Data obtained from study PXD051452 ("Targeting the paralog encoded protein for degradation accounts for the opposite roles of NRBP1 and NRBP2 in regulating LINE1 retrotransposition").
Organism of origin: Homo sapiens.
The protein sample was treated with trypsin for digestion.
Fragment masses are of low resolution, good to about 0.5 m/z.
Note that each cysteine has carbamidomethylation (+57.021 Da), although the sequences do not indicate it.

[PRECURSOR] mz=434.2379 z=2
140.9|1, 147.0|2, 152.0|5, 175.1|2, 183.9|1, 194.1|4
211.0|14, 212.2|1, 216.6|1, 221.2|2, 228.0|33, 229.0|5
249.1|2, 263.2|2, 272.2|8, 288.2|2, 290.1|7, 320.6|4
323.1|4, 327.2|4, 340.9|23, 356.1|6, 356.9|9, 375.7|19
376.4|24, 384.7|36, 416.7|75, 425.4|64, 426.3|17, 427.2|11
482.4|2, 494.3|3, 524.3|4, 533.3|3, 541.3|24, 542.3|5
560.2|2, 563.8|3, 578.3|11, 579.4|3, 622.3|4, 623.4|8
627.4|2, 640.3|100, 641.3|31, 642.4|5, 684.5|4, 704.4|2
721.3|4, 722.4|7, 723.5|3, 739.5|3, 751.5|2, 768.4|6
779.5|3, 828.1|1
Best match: VQVNHE[Methyl]K [90%]
Modifications: methylation on E6; Mass error: +0.3 ppm; Share of listed intensity explained: 61%; Source protein: Hexokinase-1 (HK1, P19367); Organism: Homo sapiens; Observed mass: 866.461 Da
Peak identities:
m/z 211.0: b2-NH3+
m/z 228.0: b2+
m/z 272.2: y2-H2O+
m/z 290.1: y2+
m/z 320.6: y5++
m/z 327.2: b3+
m/z 375.7: y6-H2O++
m/z 384.7: y6++
m/z 425.4: parent-H2O++
m/z 524.3: y4-NH3+
m/z 541.3: y4+
m/z 542.3: y4+ isotope
m/z 560.2: b5-H2O+
m/z 578.3: b5+
m/z 579.4: b5+ isotope
m/z 622.3: y5-H2O+
m/z 623.4: y5-NH3+
m/z 640.3: y5+
m/z 641.3: y5+ isotope
m/z 721.3: b6+
m/z 768.4: y6+